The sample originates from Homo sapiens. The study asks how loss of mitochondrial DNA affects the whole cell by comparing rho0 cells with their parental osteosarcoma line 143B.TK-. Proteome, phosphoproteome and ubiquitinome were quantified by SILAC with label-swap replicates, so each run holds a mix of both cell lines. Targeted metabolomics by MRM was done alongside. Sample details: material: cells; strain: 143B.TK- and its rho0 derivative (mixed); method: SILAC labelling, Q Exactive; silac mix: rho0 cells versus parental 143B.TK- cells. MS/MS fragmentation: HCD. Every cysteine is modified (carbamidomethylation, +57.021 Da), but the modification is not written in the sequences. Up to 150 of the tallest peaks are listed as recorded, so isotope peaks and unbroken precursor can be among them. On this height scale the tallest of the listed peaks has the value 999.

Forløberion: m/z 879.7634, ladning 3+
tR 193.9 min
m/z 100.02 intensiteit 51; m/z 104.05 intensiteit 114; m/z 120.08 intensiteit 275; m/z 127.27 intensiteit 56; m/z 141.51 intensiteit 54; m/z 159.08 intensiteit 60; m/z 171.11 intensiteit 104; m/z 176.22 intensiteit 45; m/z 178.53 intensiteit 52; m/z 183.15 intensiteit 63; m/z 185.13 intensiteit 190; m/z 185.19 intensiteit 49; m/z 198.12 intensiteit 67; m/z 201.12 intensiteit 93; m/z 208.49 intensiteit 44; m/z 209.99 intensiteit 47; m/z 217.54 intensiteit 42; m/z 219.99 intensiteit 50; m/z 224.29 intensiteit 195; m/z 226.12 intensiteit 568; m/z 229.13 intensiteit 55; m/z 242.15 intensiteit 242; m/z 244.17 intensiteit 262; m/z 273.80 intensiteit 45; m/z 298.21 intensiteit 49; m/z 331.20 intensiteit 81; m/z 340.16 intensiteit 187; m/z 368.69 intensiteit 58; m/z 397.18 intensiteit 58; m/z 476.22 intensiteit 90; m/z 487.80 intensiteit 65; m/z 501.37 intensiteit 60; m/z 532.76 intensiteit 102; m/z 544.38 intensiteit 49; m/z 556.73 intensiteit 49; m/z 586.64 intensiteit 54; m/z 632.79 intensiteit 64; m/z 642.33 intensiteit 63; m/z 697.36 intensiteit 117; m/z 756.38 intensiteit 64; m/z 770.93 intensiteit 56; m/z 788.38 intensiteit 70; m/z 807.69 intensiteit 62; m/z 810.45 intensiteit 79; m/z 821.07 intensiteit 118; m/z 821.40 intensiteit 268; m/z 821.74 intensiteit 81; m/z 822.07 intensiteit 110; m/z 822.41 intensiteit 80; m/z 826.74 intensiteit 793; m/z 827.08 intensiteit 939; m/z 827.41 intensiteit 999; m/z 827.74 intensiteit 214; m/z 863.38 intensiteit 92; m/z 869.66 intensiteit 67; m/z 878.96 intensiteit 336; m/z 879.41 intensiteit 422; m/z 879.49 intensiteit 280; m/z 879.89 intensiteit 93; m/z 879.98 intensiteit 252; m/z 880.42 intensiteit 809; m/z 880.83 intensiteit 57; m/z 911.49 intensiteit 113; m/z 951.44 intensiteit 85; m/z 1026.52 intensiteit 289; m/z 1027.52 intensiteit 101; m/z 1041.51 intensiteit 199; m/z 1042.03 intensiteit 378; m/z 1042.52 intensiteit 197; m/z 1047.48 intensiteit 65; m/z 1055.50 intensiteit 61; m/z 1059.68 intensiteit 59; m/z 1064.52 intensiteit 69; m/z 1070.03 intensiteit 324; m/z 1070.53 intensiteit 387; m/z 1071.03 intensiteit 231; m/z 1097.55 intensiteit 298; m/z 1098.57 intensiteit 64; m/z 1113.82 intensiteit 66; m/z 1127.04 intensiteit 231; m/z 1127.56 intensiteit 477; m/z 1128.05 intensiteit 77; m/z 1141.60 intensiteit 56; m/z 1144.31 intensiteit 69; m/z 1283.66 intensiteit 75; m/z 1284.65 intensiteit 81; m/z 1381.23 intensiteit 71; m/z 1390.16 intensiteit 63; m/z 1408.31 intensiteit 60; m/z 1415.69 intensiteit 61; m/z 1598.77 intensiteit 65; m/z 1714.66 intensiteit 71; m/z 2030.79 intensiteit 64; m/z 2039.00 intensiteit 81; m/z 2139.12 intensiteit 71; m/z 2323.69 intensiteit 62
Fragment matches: y2 +PK at 244.17; y3 +S at 331.20; y7 at 697.36; y8 +L at 810.45; y9 +T at 911.49; y10 +D at 1026.52; y11 +A at 1097.55; y13 +SV at 1283.66; y13 2+ at 642.33; y21 2+ at 1041.51; y22 2+ +G at 1070.03; y23 2+ +N at 1127.04; y25 3+ +PQ at 826.74; b2 +SA at 159.08; y4-NH3 2+ at 226.12; int. PQN at 340.16; int. PQNG at 397.18; imm M at 104.05; y25 3+ iso1 at 827.08; y25 3+ iso2 at 827.41; y25 3+ iso3 at 827.74; y10 iso1 at 1027.52; y22 2+ iso1 at 1070.53; y11 iso1 at 1098.57; y13 iso1 at 1284.65
Top candidate: SAPQNGPSPMAALMSVADTLGTAHSPK with an M+1 precursor
Certainty: fair
Other candidates: SAPQN[+0.9840]GPSPMAALMSVADTLGTAHSPK - speculative
Species: Homo sapiens; Measured neutral mass: 2636.268 Da (M+1 peak)